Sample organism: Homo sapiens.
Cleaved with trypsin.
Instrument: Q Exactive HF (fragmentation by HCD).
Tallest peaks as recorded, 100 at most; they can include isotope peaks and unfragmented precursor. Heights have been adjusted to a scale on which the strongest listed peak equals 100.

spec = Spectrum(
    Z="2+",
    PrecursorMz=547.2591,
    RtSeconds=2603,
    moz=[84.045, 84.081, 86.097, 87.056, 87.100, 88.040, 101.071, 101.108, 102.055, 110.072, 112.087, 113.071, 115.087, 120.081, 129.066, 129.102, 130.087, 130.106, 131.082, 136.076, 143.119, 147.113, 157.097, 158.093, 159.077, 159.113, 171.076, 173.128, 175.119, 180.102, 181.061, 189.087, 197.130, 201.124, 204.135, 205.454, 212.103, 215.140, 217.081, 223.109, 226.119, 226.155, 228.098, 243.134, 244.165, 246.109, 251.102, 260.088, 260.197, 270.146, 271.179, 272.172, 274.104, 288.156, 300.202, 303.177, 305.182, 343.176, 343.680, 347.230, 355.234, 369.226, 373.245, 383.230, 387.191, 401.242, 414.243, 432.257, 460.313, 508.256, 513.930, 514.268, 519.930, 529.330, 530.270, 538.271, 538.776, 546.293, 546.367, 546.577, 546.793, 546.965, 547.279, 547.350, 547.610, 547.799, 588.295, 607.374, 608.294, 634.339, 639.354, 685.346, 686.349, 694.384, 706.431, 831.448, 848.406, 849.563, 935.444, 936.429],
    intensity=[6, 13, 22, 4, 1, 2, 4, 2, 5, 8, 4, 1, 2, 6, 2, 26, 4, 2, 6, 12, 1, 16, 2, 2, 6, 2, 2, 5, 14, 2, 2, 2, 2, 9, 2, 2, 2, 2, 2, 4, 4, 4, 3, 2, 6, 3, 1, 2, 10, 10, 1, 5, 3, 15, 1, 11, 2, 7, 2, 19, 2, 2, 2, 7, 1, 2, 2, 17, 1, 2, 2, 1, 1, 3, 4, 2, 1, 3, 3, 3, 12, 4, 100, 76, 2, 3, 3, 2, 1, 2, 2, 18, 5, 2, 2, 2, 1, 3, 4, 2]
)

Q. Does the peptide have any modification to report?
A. Yes, the peptide bears propionamide on C6.

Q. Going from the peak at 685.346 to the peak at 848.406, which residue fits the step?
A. The step is 163.060; tyrosine (Y) has residue mass 163.063 and matches it.

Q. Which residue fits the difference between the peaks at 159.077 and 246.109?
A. Taking the difference yields 87.032, in agreement with serine (S), residue mass 87.032.

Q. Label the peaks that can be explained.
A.
- R-NH3 immonium, 112.087
- a2, 131.082
- Y immonium, 136.076
- y1-NH3, 158.093
- b2, 159.077
- y1, 175.119
- b3-H2O, 228.098
- b3, 246.109
- y2, 272.172
- y6(2+), 343.176
- y6(2+) M+1, 343.680
- y4, 414.243
- y5, 588.295
- y6, 685.346
- y6 M+1, 686.349
- y7, 848.406
- y8, 935.444

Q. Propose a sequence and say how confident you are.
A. SASYPC[+71.0371]AAPR [0.99]

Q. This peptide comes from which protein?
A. Autophagy-related protein 9A (ATG9A, Q7Z3C6), residues 759 to 768.

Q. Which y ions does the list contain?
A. y1, y2, y4, y5, y6, y7 and y8.

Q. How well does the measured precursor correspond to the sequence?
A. By calculation the m/z is 547.2584, which means an error of +1.3 ppm.

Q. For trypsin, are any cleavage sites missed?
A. None.